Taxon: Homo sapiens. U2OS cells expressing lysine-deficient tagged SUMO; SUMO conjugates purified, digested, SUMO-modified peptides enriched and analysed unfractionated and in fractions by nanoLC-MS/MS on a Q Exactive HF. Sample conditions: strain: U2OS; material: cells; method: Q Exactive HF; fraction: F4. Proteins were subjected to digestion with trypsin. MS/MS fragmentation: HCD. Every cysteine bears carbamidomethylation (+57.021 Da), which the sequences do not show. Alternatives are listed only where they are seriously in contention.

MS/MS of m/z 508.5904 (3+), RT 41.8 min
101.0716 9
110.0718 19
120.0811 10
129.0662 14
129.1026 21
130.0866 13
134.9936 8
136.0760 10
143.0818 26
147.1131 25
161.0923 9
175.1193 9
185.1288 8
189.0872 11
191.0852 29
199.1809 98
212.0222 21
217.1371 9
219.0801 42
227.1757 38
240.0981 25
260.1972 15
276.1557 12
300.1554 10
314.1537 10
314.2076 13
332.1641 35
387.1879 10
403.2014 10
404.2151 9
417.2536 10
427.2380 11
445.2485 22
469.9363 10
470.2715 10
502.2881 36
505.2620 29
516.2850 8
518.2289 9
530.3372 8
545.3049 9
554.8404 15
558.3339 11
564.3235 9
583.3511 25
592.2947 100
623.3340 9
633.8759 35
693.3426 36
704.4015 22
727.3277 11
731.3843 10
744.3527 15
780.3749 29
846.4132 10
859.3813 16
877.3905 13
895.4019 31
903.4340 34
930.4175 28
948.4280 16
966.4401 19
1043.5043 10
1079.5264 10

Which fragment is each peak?
y5 592.2947, a2 199.1809, SM internal 219.0801, b2 227.1757, y6 693.3426, LSM internal 332.1641, y8 895.4019, SM-CO internal 191.0852, y4 505.2620, y7 780.3749, y1 147.1131, b4 445.2485, y1-H2O 129.1026, y9 966.4401, y9-H2O 948.4280, y1-NH3 130.0866, b3 314.2076, y8-H2O 877.3905, y2 276.1557, b5 558.3339, b4-H2O 427.2380, ST internal 189.0872, LAD internal 300.1554, a4 417.2536, LSM-H2O internal 314.1537, y3-NH3 387.1879, y10 1079.5264, SMLA internal 403.2014, imm Q 101.0716, ST-CO internal 161.0923, y3 404.2151, LA internal 185.1288, a5 530.3372

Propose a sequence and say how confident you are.
ILSMLADSTSTQEK, probability 0.90

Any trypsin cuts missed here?
Missed cleavages: none.

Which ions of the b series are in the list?
b2, b3, b4 and b5.

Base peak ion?
The annotation at m/z 592.2947 is y5, which stands for the last 5 residues (STQEK), charge 1+.